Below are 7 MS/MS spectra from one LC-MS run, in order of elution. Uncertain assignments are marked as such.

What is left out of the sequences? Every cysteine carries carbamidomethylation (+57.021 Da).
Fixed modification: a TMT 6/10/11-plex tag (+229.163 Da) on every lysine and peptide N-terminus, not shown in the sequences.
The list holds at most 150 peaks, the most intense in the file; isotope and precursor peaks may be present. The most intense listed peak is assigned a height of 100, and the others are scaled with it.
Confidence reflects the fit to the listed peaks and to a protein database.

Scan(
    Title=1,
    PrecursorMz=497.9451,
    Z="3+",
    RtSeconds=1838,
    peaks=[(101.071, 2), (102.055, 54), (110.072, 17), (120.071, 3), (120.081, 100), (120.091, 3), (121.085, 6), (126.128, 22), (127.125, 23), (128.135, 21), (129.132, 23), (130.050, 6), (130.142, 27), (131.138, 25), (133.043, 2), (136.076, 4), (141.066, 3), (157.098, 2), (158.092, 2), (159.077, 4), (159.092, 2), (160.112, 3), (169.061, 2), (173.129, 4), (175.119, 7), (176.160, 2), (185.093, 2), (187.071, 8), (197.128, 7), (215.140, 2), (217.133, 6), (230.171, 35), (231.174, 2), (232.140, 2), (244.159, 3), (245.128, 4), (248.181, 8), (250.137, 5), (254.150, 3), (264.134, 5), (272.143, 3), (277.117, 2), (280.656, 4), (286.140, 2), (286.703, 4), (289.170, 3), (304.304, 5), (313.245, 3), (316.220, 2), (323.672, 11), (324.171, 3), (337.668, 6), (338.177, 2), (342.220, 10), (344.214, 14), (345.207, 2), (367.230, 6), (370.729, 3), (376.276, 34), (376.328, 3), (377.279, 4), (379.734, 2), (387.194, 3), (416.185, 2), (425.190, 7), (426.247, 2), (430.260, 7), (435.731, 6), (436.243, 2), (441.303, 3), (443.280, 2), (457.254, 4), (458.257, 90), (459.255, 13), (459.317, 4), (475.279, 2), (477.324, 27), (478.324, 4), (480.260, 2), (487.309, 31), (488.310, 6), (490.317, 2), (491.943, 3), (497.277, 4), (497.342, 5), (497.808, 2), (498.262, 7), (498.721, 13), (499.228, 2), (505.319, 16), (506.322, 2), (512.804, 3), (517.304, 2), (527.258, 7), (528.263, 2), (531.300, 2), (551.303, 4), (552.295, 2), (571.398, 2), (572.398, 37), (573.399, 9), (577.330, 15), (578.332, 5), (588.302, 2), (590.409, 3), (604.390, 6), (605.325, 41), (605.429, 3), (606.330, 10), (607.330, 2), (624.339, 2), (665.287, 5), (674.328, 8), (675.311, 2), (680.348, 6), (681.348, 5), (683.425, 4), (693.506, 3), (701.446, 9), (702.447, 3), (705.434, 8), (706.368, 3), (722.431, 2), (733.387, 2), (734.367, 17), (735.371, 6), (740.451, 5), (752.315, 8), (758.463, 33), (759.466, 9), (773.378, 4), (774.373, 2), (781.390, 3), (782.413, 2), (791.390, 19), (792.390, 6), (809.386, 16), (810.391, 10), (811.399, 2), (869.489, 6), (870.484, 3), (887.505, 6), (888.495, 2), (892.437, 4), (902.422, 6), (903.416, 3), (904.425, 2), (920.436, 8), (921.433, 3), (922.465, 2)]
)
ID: NNFEGEIT(-18.01)K
Match probability: 0.60
Also possible: NNFEGE(-18.01)ITK, 0.15
Too few site-determining ions to place the modification firmly.
Assignments for the first candidate: [(102.055, "imm. E"), (120.081, "imm. F"), (121.085, "imm. F iso1"), (126.128, "reporter"), (127.125, "reporter"), (128.135, "reporter"), (129.132, "reporter"), (130.142, "reporter"), (131.138, "reporter"), (159.077, "EG-CO internal"), (169.061, "EG-H2O internal"), (187.071, "EG internal"), (197.128, "IT(-18.01) internal"), (230.171, "tag ion"), (231.174, "tag ion iso1"), (277.117, "FE internal"), (286.703, "y3(2+)"), (316.220, "a1"), (342.220, "y4-H2O(2+)"), (344.214, "b1"), (370.729, "y5-H2O(2+)"), (376.276, "y1"), (377.279, "y1 iso1"), (379.734, "y5(2+)"), (430.260, "a2"), (441.303, "y2-H2O"), (458.257, "b2"), (459.317, "y2"), (491.943, "prec-H2O(3+)"), (572.398, "y3"), (573.399, "y3 iso1"), (577.330, "a3"), (578.332, "a3 iso1"), (588.302, "b3-NH3"), (605.325, "b3"), (606.330, "b3 iso1"), (607.330, "b3 iso2"), (683.425, "y4-H2O"), (701.446, "y4"), (702.447, "y4 iso1"), (734.367, "b4"), (735.371, "b4 iso1"), (740.451, "y5-H2O"), (758.463, "y5"), (759.466, "y5 iso1"), (773.378, "b5-H2O"), (791.390, "b5"), (792.390, "b5 iso1"), (869.489, "y6-H2O"), (870.484, "y6-H2O iso1"), (887.505, "y6"), (892.437, "a6"), (902.422, "b6-H2O"), (920.436, "b6"), (921.433, "b6 iso1")]

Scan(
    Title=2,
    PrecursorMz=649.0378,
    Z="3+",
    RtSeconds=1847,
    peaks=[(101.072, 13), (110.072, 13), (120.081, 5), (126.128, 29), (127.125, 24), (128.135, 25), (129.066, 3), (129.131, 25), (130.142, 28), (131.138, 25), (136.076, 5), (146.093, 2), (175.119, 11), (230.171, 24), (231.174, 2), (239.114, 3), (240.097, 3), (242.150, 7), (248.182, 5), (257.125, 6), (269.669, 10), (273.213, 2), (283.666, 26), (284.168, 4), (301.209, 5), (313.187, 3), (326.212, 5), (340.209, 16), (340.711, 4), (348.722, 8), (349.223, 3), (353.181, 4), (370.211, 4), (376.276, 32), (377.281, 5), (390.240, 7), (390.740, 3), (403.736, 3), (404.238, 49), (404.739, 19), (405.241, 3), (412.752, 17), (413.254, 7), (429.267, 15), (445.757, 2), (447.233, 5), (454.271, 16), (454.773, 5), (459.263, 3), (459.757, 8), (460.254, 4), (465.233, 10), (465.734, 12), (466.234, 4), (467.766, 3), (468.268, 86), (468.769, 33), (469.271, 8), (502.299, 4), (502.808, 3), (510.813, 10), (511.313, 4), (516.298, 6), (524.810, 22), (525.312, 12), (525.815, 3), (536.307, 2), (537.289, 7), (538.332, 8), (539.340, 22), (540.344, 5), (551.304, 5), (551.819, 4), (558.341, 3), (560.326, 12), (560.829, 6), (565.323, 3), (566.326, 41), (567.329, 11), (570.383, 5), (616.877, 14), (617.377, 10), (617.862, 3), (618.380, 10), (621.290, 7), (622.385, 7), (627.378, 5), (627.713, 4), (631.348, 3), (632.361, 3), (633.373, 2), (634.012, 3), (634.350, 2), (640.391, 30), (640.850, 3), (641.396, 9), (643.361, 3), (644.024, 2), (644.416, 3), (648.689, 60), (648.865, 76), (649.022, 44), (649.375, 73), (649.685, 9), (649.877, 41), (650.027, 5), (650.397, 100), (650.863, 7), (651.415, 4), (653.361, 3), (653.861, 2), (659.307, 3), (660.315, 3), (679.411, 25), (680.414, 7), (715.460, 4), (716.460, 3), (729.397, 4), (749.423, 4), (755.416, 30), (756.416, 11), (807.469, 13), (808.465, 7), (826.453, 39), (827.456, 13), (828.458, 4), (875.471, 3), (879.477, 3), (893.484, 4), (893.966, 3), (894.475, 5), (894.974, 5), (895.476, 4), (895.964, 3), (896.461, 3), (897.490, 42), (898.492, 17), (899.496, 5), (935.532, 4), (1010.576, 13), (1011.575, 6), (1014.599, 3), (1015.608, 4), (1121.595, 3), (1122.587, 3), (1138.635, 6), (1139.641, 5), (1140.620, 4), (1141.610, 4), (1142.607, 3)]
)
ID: AQHLQQLAADTYK
Match probability: 0.75
Assignments: [(101.072, "imm. Q"), (110.072, "imm. H"), (126.128, "reporter"), (127.125, "reporter"), (128.135, "reporter"), (129.131, "reporter"), (130.142, "reporter"), (131.138, "reporter"), (136.076, "imm. Y"), (230.171, "tag ion"), (231.174, "tag ion iso1"), (242.150, "LQ internal"), (257.125, "QQ internal"), (273.213, "a1"), (283.666, "b3(2+)"), (284.168, "b3(2+) iso1"), (301.209, "b1"), (313.187, "QLA internal"), (340.209, "b4(2+)"), (340.711, "b4(2+) iso1"), (370.211, "LQQ internal"), (376.276, "y1"), (377.281, "y1 iso1"), (404.238, "b5(2+)"), (404.739, "b5(2+) iso1"), (405.241, "b5(2+) iso2"), (429.267, "b2"), (459.263, "b6-H2O(2+)"), (459.757, "b6-NH3(2+)"), (468.268, "b6(2+)"), (468.769, "b6(2+) iso1"), (469.271, "b6(2+) iso2"), (516.298, "b7-NH3(2+)"), (524.810, "b7(2+)"), (525.312, "b7(2+) iso1"), (525.815, "b7(2+) iso2"), (538.332, "a3"), (539.340, "y2"), (540.344, "y2 iso1"), (551.819, "b8-NH3(2+)"), (560.326, "b8(2+)"), (560.829, "b8(2+) iso1"), (566.326, "b3"), (567.329, "b3 iso1"), (640.391, "y3"), (641.396, "y3 iso1"), (643.361, "prec-NH3(3+)"), (651.415, "a4"), (653.361, "b10(2+)"), (653.861, "b10(2+) iso1"), (679.411, "b4"), (680.414, "b4 iso1"), (755.416, "y4"), (756.416, "y4 iso1"), (807.469, "b5"), (808.465, "b5 iso1"), (826.453, "y5"), (827.456, "y5 iso1"), (828.458, "y5 iso2"), (879.477, "y6-H2O"), (897.490, "y6"), (898.492, "y6 iso1"), (899.496, "y6 iso2"), (935.532, "b6"), (1010.576, "y7"), (1011.575, "y7 iso1"), (1138.635, "y8"), (1139.641, "y8 iso1")]

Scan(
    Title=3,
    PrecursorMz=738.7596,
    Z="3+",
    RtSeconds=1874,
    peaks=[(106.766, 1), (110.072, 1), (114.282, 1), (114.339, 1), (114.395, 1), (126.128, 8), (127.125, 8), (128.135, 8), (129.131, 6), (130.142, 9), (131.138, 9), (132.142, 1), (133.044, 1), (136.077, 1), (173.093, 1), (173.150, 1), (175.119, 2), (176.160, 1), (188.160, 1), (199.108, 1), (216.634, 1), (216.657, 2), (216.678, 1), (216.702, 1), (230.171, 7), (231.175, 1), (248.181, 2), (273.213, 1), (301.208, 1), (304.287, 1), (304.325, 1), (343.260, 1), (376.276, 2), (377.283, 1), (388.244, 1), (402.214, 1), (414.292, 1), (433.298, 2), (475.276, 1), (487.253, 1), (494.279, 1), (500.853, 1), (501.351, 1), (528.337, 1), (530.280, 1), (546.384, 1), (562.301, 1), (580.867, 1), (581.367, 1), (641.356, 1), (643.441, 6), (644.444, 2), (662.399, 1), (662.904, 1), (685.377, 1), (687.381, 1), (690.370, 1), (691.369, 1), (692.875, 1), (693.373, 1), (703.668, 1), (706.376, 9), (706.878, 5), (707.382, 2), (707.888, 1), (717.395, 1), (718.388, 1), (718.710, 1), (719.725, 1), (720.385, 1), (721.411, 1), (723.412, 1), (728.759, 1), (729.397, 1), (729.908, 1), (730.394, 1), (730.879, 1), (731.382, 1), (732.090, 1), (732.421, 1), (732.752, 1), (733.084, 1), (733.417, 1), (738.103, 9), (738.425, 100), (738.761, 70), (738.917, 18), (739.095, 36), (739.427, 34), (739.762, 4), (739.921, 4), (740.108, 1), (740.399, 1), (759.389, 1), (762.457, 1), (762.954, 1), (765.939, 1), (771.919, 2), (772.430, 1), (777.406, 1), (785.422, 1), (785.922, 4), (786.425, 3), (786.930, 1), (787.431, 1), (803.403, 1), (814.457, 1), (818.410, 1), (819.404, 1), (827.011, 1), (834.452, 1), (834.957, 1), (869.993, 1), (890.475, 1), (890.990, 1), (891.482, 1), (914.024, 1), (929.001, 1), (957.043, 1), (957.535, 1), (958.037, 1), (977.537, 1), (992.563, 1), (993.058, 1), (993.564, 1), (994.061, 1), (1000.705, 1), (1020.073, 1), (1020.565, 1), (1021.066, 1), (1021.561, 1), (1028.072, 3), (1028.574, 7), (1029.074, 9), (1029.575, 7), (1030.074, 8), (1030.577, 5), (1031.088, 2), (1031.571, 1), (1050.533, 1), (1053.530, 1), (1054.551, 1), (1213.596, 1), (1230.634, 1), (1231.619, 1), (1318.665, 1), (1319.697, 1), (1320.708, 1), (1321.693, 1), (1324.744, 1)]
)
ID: ASSSQSLYCKPLGK as its M+1 isotope
Match probability: 0.99
Modified residues: only the fixed ones
Explained intensity: 71%
Species: Rattus norvegicus
Assignments: [(126.128, "reporter"), (127.125, "reporter"), (128.135, "reporter"), (129.131, "reporter"), (130.142, "reporter"), (131.138, "reporter"), (132.142, "reporter iso1"), (133.044, "imm. C(cam)"), (136.077, "imm. Y"), (230.171, "tag ion"), (231.175, "tag ion iso1"), (273.213, "a1"), (301.208, "b1"), (376.276, "y1"), (377.283, "y1 iso1"), (388.244, "b2"), (433.298, "y2"), (475.276, "b3"), (500.853, "y5(2+)"), (501.351, "y5(2+) iso1"), (546.384, "y3"), (562.301, "b4"), (580.867, "y6(2+)"), (581.367, "y6(2+) iso1"), (643.441, "y4"), (644.444, "y4 iso1"), (662.399, "y7(2+)"), (662.904, "y7(2+) iso1"), (690.370, "b5"), (691.369, "b5 iso1"), (732.421, "prec-H2O(3+)"), (732.752, "prec-H2O(3+) iso1"), (733.084, "prec-H2O(3+) iso2"), (733.417, "prec-H2O(3+) iso3"), (738.425, "prec(3+)"), (738.761, "prec(3+) iso1"), (739.095, "prec(3+) iso2"), (739.427, "prec(3+) iso3"), (759.389, "b6-H2O"), (762.457, "y9(2+)"), (762.954, "y9(2+) iso1"), (777.406, "b6"), (785.922, "b10(2+)"), (786.425, "b10(2+) iso1"), (786.930, "b10(2+) iso2"), (787.431, "b10(2+) iso3"), (834.452, "b11(2+)"), (834.957, "b11(2+) iso1"), (869.993, "y11(2+)"), (890.475, "b7"), (890.990, "b12(2+)"), (891.482, "b7 iso1"), (957.043, "y13(2+)"), (1000.705, "y5"), (1053.530, "b8"), (1213.596, "b9")]

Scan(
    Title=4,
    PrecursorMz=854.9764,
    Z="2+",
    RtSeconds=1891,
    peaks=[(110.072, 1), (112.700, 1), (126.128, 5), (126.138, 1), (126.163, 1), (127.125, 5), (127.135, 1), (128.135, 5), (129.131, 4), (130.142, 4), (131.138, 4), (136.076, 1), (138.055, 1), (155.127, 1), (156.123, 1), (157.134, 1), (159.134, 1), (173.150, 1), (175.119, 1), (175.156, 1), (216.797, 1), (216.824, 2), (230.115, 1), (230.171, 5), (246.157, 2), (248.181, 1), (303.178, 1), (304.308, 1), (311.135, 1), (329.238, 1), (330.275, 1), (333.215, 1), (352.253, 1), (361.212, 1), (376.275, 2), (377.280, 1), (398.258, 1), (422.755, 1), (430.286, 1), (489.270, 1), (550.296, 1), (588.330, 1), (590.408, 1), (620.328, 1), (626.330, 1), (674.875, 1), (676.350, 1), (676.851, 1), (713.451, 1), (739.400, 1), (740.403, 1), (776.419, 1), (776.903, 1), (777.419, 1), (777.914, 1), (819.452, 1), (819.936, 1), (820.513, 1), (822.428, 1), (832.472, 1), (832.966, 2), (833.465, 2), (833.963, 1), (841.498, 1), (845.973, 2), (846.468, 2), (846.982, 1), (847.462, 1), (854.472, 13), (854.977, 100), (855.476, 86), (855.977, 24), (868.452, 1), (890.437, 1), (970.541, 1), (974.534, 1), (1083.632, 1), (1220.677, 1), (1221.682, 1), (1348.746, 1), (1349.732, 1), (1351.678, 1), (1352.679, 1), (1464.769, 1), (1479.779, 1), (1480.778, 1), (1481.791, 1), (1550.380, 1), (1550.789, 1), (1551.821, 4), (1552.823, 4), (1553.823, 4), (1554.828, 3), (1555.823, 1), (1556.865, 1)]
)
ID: none found

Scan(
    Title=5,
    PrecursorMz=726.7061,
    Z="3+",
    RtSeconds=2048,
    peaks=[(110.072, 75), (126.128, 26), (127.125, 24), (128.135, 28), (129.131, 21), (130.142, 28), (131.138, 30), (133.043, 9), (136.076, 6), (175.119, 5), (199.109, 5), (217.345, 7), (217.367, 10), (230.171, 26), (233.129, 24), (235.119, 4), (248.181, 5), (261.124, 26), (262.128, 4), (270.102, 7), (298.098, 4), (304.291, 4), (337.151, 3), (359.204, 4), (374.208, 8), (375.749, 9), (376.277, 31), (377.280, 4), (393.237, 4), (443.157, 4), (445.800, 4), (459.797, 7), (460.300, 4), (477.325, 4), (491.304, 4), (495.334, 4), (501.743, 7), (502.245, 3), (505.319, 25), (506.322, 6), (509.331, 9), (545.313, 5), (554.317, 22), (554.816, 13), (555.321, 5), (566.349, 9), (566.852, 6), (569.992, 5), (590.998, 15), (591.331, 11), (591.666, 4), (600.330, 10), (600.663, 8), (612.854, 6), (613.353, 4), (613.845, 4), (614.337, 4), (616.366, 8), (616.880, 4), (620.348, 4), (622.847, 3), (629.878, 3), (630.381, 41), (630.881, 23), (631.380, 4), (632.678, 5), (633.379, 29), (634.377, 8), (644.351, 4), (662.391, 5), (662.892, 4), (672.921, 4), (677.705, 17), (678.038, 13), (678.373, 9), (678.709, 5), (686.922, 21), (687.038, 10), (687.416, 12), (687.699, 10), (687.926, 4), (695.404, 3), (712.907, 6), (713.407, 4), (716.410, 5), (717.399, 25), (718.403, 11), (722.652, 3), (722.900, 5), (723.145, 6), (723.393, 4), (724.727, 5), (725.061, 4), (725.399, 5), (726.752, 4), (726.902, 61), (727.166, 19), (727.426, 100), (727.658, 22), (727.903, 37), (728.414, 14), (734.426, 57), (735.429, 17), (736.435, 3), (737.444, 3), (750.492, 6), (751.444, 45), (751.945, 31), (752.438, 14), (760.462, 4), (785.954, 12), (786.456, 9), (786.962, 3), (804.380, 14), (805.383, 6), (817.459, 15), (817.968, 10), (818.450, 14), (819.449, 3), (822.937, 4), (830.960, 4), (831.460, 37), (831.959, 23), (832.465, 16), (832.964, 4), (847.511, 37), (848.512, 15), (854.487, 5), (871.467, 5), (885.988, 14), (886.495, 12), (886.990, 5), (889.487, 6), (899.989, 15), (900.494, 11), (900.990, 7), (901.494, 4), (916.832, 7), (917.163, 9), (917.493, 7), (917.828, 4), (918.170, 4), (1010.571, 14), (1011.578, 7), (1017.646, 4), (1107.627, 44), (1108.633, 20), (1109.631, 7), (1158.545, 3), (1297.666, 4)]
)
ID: AIN(+0.98)DCPTSSLATPEDK
Match probability: 0.85
Modified residues: deamidation on N3
Explained intensity: 18%
Assignments: [(126.128, "reporter"), (127.125, "reporter"), (128.135, "reporter"), (129.131, "reporter"), (130.142, "reporter"), (131.138, "reporter"), (133.043, "imm. C(cam)"), (230.171, "tag ion"), (359.204, "y4(2+)"), (376.277, "y1"), (377.280, "y1 iso1"), (491.304, "y2"), (620.348, "y3"), (644.351, "b4"), (717.399, "y4"), (718.403, "y4 iso1"), (804.380, "b5"), (805.383, "b5 iso1"), (818.450, "y5"), (819.449, "y5 iso1"), (871.467, "y6-H2O"), (889.487, "y6"), (1158.545, "b9-H2O")]

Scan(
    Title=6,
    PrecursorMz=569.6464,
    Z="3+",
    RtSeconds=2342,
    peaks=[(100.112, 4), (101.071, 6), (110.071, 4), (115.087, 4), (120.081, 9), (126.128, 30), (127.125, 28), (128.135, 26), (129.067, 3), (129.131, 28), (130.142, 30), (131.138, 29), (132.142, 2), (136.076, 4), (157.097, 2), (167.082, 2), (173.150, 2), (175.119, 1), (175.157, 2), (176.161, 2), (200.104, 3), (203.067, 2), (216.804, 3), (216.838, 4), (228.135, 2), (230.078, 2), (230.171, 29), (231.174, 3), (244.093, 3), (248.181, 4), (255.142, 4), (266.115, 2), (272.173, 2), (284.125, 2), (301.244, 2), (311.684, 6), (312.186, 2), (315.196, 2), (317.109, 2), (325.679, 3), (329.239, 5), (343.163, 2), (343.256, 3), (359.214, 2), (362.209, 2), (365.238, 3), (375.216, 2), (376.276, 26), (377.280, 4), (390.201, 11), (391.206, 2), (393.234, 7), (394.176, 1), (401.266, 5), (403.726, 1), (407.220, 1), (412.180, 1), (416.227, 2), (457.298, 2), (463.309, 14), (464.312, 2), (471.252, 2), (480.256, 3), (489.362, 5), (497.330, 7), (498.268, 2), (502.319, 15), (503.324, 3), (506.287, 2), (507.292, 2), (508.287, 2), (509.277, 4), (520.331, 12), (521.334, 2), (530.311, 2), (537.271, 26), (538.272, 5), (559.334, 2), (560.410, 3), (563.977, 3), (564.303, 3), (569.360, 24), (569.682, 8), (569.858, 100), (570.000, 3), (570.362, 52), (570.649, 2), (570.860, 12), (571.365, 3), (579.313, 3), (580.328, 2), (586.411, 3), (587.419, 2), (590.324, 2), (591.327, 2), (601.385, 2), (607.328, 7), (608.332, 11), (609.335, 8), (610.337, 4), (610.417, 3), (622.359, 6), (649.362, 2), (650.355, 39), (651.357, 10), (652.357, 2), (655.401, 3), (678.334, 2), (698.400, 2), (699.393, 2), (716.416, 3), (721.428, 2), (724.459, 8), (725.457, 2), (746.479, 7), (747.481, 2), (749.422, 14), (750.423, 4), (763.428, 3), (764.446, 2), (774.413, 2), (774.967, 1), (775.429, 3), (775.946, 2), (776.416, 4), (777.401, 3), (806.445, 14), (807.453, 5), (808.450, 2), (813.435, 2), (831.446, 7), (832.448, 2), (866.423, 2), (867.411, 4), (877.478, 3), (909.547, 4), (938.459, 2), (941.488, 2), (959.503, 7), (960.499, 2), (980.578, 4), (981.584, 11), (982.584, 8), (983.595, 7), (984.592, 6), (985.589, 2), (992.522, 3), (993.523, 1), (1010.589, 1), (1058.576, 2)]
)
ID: unknown

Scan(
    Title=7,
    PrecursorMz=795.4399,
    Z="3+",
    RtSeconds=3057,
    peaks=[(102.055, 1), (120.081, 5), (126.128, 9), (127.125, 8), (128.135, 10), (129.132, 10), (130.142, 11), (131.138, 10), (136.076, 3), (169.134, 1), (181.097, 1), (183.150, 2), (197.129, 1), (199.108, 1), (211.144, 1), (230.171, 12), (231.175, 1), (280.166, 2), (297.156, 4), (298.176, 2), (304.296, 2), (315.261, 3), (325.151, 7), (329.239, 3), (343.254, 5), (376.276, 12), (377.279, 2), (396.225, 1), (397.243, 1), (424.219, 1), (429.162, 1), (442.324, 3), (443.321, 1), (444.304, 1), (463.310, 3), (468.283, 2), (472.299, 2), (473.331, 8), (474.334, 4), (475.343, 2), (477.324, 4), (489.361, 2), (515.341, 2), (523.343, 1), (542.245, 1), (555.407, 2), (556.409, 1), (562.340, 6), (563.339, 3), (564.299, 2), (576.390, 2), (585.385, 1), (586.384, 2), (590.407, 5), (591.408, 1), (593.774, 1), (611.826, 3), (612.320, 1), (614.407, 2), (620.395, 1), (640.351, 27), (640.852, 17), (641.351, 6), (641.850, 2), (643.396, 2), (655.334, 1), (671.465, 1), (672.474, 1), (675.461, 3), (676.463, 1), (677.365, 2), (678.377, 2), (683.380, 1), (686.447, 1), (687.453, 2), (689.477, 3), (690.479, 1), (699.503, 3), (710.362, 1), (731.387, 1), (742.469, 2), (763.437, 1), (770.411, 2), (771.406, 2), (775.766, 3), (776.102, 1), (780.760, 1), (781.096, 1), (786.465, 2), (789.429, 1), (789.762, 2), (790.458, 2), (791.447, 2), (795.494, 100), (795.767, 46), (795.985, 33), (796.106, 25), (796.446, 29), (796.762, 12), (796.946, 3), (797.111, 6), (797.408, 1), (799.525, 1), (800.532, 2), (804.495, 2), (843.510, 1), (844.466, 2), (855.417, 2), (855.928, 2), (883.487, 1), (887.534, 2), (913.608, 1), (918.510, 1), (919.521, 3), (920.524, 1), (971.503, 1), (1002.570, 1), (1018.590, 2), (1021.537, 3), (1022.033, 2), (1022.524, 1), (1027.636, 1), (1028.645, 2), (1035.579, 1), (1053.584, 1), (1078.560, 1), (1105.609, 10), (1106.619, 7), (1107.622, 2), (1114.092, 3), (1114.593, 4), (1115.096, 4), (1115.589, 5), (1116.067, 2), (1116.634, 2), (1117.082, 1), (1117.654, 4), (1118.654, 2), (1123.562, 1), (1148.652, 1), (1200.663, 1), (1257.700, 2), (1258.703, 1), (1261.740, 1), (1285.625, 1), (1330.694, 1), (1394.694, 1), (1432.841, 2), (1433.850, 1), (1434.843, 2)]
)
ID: ITAAGVTFDPLCPDLVSK, carrying a sodium ion in place of a proton (+21.982 Da) at an undetermined site
Match probability: 0.90
Species: Rattus norvegicus
Assignments: [(120.081, "imm. F"), (126.128, "reporter"), (127.125, "reporter"), (128.135, "reporter"), (129.132, "reporter"), (130.142, "reporter"), (131.138, "reporter"), (230.171, "tag ion"), (231.175, "tag ion iso1"), (315.261, "a1"), (343.254, "b1"), (376.276, "y1"), (377.279, "y1 iso1"), (444.304, "b2"), (463.310, "y2"), (515.341, "b3"), (586.384, "b4"), (640.351, "y9(2+)"), (640.852, "y9(2+) iso1"), (641.351, "y9(2+) iso2"), (641.850, "y9(2+) iso3"), (643.396, "b5"), (675.461, "y4"), (676.463, "y4 iso1"), (742.469, "b6"), (789.429, "prec-H2O(3+)"), (789.762, "prec-H2O(3+) iso1"), (843.510, "b7"), (1021.537, "y17(2+)"), (1022.033, "y17(2+) iso1"), (1105.609, "b9"), (1106.619, "b9 iso1"), (1107.622, "b9 iso2"), (1394.694, "y10")]

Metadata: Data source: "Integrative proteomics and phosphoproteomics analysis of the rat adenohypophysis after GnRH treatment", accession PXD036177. The sample under study is from Rattus norvegicus. Conditions of this sample: material: adenohypophysis; multiplexed conditions: negative control and GnRH (gonadorelin) treated. Proteolytic enzyme: trypsin. Acquired on Q Exactive HF with HCD.